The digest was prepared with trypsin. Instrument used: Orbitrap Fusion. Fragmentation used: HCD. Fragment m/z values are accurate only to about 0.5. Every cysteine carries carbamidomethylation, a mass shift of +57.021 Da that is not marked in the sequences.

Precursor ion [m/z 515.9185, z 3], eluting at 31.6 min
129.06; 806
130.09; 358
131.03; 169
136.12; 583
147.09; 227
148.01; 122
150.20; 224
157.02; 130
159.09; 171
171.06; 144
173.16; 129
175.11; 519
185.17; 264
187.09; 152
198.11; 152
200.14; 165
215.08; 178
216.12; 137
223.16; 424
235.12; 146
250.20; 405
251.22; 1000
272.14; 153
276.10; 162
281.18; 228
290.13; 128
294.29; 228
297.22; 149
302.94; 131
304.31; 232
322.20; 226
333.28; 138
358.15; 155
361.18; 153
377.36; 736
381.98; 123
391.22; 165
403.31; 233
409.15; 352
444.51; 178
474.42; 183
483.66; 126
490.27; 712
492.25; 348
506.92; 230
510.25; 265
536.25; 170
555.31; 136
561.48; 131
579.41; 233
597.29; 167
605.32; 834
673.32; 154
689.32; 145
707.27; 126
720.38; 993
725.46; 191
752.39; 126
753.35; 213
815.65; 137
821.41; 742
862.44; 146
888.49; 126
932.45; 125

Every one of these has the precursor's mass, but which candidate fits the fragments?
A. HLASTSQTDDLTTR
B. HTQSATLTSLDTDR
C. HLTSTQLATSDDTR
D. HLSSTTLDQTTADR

Option A, HLASTSQTDDLTTR.

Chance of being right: 99%
Fragment ions:
175.11 → y1
223.16 → a2
251.22 → b2
276.10 → y2
322.20 → b3
377.36 → y3
391.22 → b4-H2O
409.15 → b4
490.27 → y4
492.25 → b5-H2O
510.25 → b5
597.29 → b6
605.32 → y5
720.38 → y6
725.46 → b7
821.41 → y7
932.45 → y8-NH3